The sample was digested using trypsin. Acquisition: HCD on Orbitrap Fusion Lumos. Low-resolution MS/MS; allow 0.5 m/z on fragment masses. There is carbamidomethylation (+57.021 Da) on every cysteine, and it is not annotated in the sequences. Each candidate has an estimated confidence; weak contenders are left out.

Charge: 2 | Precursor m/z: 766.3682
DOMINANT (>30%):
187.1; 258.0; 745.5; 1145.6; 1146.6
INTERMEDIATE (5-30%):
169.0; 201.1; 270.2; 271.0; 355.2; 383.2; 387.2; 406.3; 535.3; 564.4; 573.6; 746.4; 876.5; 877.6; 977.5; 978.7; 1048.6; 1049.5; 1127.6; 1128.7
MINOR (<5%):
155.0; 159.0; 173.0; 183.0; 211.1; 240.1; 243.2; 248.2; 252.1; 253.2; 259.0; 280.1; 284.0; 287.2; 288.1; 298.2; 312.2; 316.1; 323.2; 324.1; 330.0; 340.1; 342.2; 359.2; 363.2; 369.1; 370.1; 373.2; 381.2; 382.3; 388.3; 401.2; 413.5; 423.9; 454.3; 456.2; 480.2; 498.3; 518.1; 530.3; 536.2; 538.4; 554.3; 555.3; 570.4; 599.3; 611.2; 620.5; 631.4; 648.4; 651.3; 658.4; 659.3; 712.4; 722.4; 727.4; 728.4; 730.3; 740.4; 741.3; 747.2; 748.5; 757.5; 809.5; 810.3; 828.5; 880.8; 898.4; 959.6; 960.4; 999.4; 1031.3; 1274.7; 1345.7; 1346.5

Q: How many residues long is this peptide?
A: It has 15 residues.

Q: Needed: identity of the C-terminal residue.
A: Lysine, K.

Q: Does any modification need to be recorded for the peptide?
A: No, none to report.

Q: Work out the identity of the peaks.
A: 159.0 -> a2+, 169.0 -> b2-H2O+, 187.1 -> b2+, 248.2 -> y2+, 258.0 -> b3+, 359.2 -> a4+, 369.1 -> b4-H2O+, 373.2 -> y7++, 387.2 -> b4+, 406.3 -> y4+, 535.3 -> y5+, 536.2 -> y5+ isotope, 555.3 -> b6+, 564.4 -> y11-H2O++, 573.6 -> y11++, 648.4 -> y6+, 727.4 -> y7-H2O+, 745.5 -> y7+, 746.4 -> y7+ isotope, 876.5 -> y8+, 877.6 -> y8+ isotope, 959.6 -> y9-H2O+, 977.5 -> y9+, 978.7 -> y9+ isotope, 1048.6 -> y10+, 1049.5 -> y10+ isotope, 1127.6 -> y11-H2O+, 1145.6 -> y11+, 1146.6 -> y11+ isotope, 1274.7 -> y12+, 1345.7 -> y13+, 1346.5 -> y13+ isotope

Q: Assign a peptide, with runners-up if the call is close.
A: GEAEPATMPIESATK
ID confidence: 0.99

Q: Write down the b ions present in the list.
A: b2, b3, b4 and b6.

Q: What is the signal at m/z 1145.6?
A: The peak at m/z 1145.6 belongs to y11+, i.e. the last 11 residues (PATMPIESATK), charge 1+.

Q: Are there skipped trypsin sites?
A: It has none.